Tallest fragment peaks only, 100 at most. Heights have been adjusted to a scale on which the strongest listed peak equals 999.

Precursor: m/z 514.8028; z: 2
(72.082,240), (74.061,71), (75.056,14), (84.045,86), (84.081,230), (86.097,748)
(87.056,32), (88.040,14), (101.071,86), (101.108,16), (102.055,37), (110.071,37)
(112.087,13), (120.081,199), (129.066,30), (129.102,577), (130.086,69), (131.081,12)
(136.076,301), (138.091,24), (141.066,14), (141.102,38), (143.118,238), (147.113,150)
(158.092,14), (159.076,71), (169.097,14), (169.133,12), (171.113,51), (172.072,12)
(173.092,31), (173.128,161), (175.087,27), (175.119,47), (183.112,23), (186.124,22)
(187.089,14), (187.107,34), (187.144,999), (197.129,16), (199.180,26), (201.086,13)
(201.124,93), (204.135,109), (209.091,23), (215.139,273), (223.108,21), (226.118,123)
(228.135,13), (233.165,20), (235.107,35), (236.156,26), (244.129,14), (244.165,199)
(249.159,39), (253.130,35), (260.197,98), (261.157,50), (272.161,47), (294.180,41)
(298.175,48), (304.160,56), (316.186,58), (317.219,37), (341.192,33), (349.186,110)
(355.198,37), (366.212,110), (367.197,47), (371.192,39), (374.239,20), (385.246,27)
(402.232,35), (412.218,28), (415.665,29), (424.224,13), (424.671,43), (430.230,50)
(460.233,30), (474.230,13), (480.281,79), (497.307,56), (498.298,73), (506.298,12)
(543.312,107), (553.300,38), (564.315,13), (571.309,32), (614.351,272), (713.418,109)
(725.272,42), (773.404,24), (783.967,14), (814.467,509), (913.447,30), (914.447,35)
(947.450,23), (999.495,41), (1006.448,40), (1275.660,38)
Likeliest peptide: TITVALE[+57.0215]PK (highly likely, 85%)
Modified residues: carbamidomethylation on E7
Monoisotopic mass: 1027.5914 Da
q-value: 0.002
Observed mass: 1027.591 Da
Annotated peaks: 147.113 [y1+]; 244.165 [y2+]; 430.230 [y3+]; 543.312 [y4+]; 272.161 [y4++]; 614.351 [y5+]; 713.418 [y6+]; 814.467 [y7+]; 215.139 [b2+]; 316.186 [b3+]; 129.102 [y1-H2O+]; 130.086 [y1-NH3+]; 412.218 [y3-H2O+]; 197.129 [b2-H2O+]; 298.175 [b3-H2O+]; 74.061 [a1+]; 187.144 [a2+]; 143.118 [internal VA-CO]; 171.113 [internal VA]; 173.128 [internal TV-CO]; 183.112 [internal TV-H2O]; 201.124 [internal TV]; 371.192 [internal ALE[+57.0215]]; 385.246 [internal ITVA]; 72.082 [immonium V]; 84.081 [immonium K-NH3]; 86.097 [immonium L/I]; 101.108 [immonium K]

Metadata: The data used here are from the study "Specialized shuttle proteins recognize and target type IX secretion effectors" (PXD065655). The sample derives from Flavobacterium johnsoniae. The sample: strain: CJ1827 (streptomycin-resistant derivative of ATCC 17061); material: cell lysate; medium: Casitone Yeast Extract (CYE); extract: anti-GFP co-immunoprecipitation after DSSO cross-linking. Enzyme used for proteolysis: trypsin. Acquisition was done on Q Exactive Plus. The peak lists were processed by MaxQuant, which moves fragments of known charge to their 1+ m/z.